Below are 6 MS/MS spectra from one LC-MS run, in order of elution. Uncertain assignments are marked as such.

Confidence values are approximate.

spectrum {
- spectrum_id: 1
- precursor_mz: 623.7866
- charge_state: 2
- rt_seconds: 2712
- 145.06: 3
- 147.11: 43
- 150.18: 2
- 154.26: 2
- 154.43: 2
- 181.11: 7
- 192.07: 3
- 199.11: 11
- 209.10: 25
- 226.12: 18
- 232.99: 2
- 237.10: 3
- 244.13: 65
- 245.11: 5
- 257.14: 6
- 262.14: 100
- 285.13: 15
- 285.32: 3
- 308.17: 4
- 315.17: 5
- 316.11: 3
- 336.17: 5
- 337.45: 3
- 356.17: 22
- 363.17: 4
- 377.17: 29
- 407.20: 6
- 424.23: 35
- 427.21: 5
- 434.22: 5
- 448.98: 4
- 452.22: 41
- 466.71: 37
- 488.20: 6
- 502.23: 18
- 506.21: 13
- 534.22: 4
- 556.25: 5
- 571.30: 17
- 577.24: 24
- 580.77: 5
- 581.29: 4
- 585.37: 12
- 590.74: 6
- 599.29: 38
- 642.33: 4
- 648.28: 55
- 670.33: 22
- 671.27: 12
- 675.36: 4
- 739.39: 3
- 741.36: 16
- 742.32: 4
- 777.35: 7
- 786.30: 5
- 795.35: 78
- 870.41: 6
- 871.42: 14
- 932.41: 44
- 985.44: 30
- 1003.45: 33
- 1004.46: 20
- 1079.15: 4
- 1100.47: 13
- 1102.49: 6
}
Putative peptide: SGVAHFAAEDDK (confidence 0.99)
Mods: none
Formula: C53H79N15O20
Backbone bonds with an ion: 10 of 11
Order not shown by the fragments: S1-G2
Marked peaks: y_2 (262.14); y_7 (795.35); b_3 (244.13); y_6 (648.28); y_8 (932.41); y_1 (147.11); b_5 (452.22); b_6 (599.29); y_8^2+ (466.71); a_5 (424.23); y_9 (1003.45); b_10 (985.44); y_3 (377.17); AH internal (209.10); y_5 (577.24); AHF internal (356.17); b_7 (670.33); b_3-H2O (226.12); y_9^2+ (502.23); a_6 (571.30); b_8 (741.36); HF internal (285.13); b_11 (1100.47); y_4 (506.21); AH-CO internal (181.11); y_7-H2O (777.35); b_9 (870.41); y_4-H2O (488.20); HF-CO internal (257.14); b_5-H2O (434.22); AHFA internal (427.21); b_4 (315.17); y_2-NH3 (245.11); VAH internal (308.17); a_7 (642.33); b_2 (145.06); AED internal (316.11)

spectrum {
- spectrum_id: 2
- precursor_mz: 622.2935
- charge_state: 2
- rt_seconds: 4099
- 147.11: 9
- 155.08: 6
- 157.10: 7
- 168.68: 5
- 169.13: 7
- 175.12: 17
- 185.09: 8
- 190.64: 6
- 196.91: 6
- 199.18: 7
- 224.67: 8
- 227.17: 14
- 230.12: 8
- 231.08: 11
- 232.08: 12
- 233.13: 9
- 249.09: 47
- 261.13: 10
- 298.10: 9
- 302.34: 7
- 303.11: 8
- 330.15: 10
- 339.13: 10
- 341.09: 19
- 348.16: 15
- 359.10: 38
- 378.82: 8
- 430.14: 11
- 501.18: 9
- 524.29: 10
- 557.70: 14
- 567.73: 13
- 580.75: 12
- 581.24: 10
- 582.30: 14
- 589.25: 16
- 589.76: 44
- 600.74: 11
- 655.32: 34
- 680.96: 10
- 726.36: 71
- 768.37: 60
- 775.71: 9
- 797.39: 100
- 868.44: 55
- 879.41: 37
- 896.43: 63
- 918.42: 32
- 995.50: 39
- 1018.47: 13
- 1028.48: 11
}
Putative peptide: M[+15.9949]TVQGEMIYR (confidence 0.99)
Mods: oxidation on M1
Formula: C52H86N14O17S2
Backbone bonds with an ion: 5 of 9
Order not shown by the fragments: M1-T2, G5-E6, M7-Y9
Marked peaks: y_7 (896.43); y_6 (768.37); b_2 (249.09); y_8 (995.50); y_7-NH3 (879.41); y_1 (175.12); b_3 (348.16); y_4 (582.30); b_2-H2O (231.08); b_3-H2O (330.15); b_2-CH4SO (185.09)

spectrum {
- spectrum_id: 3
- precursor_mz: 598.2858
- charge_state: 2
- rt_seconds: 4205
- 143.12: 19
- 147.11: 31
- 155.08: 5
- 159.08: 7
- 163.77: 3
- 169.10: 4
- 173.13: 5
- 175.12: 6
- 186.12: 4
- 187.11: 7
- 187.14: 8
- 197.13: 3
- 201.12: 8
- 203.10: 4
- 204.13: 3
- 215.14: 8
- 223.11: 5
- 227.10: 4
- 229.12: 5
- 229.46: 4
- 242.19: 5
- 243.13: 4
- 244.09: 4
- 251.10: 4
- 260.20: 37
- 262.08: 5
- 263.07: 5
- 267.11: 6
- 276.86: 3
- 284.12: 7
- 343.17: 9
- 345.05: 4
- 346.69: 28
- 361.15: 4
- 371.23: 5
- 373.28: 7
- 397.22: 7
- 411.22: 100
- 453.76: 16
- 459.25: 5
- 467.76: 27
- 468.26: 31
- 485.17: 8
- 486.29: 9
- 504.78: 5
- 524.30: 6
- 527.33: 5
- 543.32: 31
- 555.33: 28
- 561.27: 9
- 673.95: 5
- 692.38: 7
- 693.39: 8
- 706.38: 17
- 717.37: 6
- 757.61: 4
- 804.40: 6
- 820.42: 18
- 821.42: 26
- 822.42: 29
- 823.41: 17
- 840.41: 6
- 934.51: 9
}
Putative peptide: LDM[+15.9949]NYGPEIK (confidence 0.99)
Mods: oxidation on M3
Formula: C52H82N12O18S
Backbone bonds with an ion: 7 of 9
Order not shown by the fragments: L1-D2, P7-E8
Marked peaks: y_2 (260.20); y_5 (543.32); y_1 (147.11); y_7 (820.42); y_6 (706.38); y_4 (486.29); a_2 (201.12); GPE internal (284.12); b_2 (229.12); y_3-H2O (371.23); y_2-H2O (242.19)
Likely co-fragmented peptide: RADLVHEILK (2+), giving b_3 (343.17); y_3 (373.28); b_5 (555.33); b_6 (692.38); b_7 (821.42); b_8 (934.51)

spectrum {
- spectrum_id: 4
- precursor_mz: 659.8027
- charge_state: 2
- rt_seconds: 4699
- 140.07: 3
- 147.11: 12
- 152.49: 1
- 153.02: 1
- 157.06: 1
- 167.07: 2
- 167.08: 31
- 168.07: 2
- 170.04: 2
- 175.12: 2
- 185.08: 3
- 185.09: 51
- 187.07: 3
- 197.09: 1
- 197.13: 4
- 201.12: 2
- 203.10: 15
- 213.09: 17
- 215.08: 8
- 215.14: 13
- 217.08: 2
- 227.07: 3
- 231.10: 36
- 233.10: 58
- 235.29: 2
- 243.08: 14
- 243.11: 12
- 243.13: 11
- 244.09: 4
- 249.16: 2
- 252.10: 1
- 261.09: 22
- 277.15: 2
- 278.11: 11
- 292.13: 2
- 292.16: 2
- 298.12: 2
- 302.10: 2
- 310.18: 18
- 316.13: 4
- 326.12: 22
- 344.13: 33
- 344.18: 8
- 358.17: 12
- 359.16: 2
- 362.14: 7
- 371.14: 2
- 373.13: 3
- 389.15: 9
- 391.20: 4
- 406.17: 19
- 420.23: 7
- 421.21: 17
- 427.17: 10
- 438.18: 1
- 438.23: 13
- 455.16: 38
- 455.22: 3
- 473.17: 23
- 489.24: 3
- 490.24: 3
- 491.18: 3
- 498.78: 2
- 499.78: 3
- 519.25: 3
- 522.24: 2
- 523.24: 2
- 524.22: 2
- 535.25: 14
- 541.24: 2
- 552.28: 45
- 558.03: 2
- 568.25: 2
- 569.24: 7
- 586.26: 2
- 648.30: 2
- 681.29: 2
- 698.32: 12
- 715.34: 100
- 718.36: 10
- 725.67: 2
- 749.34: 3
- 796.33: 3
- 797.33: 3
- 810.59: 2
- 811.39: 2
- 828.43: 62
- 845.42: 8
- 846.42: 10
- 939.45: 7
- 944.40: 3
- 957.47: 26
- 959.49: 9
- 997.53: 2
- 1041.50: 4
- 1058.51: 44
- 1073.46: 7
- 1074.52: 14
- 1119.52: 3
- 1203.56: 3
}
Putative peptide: EMTEIYNQYK (confidence 0.99)
Mods: none
Formula: C58H87N13O20S
Backbone bonds with an ion: 8 of 9
Order not shown by the fragments: E1-M2
Marked peaks: y_5 (715.34); y_6 (828.43); a_2 (233.10); y_4 (552.28); y_8 (1058.51); TE internal (231.10); b_3-H2O (344.13); y_7 (957.47); b_4-H2O (473.17); b_2 (261.09); YNQ internal (406.17); y_2 (310.18); TE-H2O internal (213.09); y_3-NH3 (421.21); TE-CO internal (203.10); y_4-NH3 (535.25); y_3 (438.23); EI-CO internal (215.14); NQ internal (243.11); y_5-NH3 (698.32); y_1 (147.11); YN internal (278.11); EI internal (243.13); TEI internal (344.18); y_3-H2O (420.23); y_7-H2O (939.45); b_3 (362.14); YNQY internal (569.24); IYN internal (391.20); b_4 (491.18); IY internal (277.15); y_2-H2O (292.16); IY-CO internal (249.16)

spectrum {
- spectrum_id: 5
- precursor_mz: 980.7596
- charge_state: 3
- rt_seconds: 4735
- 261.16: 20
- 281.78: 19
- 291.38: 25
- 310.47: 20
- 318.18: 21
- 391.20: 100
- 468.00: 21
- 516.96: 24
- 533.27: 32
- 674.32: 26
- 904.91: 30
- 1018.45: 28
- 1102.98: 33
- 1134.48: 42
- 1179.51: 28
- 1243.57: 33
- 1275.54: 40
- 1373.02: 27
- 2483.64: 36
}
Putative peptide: KFDPADPYSTSHYSTGVEM[+15.9949]YDSQGNK (confidence 0.60)
Marked peaks: b_3 (391.20); y_23^2+ (1275.54); y_5 (533.27); b_6 (674.32); y_3 (318.18); y_2 (261.16)

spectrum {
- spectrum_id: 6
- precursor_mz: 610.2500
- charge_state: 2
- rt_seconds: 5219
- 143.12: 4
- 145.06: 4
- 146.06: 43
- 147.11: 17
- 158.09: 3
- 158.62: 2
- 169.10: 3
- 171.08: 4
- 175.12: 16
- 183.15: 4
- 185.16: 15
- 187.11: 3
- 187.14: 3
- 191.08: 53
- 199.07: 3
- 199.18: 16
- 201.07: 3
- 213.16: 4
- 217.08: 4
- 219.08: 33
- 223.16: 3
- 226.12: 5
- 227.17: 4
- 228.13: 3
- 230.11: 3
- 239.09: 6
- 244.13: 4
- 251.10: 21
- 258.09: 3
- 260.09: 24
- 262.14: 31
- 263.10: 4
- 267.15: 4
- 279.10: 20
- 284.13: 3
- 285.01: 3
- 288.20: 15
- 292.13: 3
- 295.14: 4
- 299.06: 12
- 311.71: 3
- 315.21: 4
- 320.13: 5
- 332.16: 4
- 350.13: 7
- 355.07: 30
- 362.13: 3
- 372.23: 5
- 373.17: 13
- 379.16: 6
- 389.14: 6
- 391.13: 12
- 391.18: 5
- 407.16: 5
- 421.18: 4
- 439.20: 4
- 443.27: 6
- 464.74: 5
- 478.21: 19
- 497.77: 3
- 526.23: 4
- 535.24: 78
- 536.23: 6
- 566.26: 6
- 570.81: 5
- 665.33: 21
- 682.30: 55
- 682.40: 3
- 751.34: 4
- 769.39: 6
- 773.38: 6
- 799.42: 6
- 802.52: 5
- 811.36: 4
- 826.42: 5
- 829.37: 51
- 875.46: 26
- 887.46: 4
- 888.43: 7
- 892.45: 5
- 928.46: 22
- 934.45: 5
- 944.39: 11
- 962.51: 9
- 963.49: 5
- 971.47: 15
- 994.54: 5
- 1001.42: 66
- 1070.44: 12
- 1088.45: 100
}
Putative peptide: MSGDFFGSEDK (confidence 0.99)
Mods: none
Formula: C52H74N12O20S
Backbone bonds with an ion: 10 of 10
Order not shown by the fragments: none
Marked peaks: y_10 (1088.45); y_5 (535.24); y_9 (1001.42); y_6 (682.30); a_2 (191.08); y_7 (829.37); b_2 (219.08); y_2 (262.14); SGD internal (260.09); y_4 (478.21); y_1 (147.11); y_3-H2O (373.17); b_4 (391.13); y_10-H2O (1070.44); y_8 (944.39); SGDF internal (407.16); y_3 (391.18); GDF internal (320.13); FF internal (295.14); y_7-H2O (811.36); DF internal (263.10); FF-CO internal (267.15); SG internal (145.06); SE internal (217.08); y_2-H2O (244.13); FFGS internal (439.20); FGS internal (292.13); SE-H2O internal (199.07); b_2-H2O (201.07); b_3-H2O (258.09)

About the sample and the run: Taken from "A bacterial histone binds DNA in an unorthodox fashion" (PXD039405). Experimental condition: organism: Bdellovibrio bacteriovorus; material: cells; extract: whole cell extract; method: Q Exactive, HCD, 120 min gradient. Peptides were generated by digestion with trypsin. Fragmentation technique: HCD.